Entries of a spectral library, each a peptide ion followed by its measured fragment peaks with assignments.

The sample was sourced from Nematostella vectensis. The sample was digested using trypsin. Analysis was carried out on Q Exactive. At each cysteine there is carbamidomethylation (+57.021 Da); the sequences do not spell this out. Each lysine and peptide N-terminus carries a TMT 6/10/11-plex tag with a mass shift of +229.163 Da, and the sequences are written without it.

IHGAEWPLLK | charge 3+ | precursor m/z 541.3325
(102.055,6) "imm(E)"
(110.071,24) "imm(H)"
(116.070,2)
(132.080,5)
(136.075,4)
(159.091,96) "imm(W)"
(170.059,7)
(175.086,5)
(175.118,7)
(176.159,5)
(183.148,43) "PL-28 internal"
(187.086,3)
(188.159,2)
(195.086,3) "HG internal"
(211.143,20) "PL internal"
(230.169,34) "cleaved tag"
(248.180,2)
(255.111,2)
(258.107,2) "GAE internal"
(266.123,2) "HGA internal"
(268.668,2)
(270.122,4)
(298.117,2) "EW-18 internal"
(315.258,10) "a1"
(316.127,2) "EW internal"
(332.229,2)
(343.252,20) "b1"
(366.143,7)
(367.171,2)
(368.707,2)
(375.271,3)
(376.274,55) "y1"
(395.166,7) "HGAE internal"
(448.274,5)
(452.316,8) "a2"
(480.311,34) "b2"
(488.354,4)
(489.357,82) "y2"
(509.337,7) "a3"
(533.362,2)
(537.332,60) "b3"
(553.249,2)
(561.357,12)
(580.374,22) "a4"
(602.440,43) "y3"
(608.368,58) "b4"
(612.424,2)
(670.421,3)
(698.417,2)
(698.486,3)
(699.493,83) "y4"
(709.416,26) "a5"
(722.369,2)
(736.411,3)
(737.410,100) "b5"
(794.432,7)
(806.431,3)
(877.484,10)
(885.572,2) "y5"
(891.484,6)
(895.493,15) "a6"
(905.479,2) "b6-18"
(923.492,21) "b6"
(1020.541,18) "b7"
Confidence: 0.99